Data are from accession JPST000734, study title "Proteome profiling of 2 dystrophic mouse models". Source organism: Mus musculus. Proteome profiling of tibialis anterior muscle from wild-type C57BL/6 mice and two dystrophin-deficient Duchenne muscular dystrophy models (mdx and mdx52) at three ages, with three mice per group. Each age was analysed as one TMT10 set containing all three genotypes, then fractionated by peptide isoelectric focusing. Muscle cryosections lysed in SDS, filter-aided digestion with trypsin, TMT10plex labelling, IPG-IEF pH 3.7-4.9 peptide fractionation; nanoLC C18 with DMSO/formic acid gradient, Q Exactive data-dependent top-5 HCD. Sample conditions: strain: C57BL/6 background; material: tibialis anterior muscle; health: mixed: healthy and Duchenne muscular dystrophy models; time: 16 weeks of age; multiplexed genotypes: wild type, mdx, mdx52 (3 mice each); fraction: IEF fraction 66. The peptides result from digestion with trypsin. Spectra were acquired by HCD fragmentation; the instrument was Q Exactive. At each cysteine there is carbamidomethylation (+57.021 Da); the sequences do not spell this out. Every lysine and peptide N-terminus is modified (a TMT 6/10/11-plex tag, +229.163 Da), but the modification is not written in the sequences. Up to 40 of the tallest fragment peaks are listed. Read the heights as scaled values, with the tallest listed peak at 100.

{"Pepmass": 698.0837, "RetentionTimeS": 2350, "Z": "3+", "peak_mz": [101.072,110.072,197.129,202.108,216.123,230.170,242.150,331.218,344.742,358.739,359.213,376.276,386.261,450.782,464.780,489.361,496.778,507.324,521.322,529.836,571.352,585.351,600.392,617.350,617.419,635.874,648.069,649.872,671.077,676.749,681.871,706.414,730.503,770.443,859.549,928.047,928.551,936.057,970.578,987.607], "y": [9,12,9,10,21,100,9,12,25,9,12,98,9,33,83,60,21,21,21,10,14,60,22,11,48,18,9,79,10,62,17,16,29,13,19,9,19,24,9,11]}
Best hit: EKM[Oxidation]ELQEIQLK (50%); alternatively EKM[Oxidation]EIQEIQLK (50%)
I/L variants: identical fragment masses.
Assigned peaks under the best match: 101.072 imm. Q, 230.170 intact tag, 331.218 a1, 358.739 b2++, 359.213 b1, 376.276 y1, 489.361 y2, 496.778 b4++, 600.392 y3-NH3, 617.350 b6++, 617.419 y3, 676.749 precursor-CH4SO+++, 681.871 b7++, 730.503 y4, 859.549 y5, 928.551 b4-CH4SO, 970.578 y6-NH3, 987.607 y6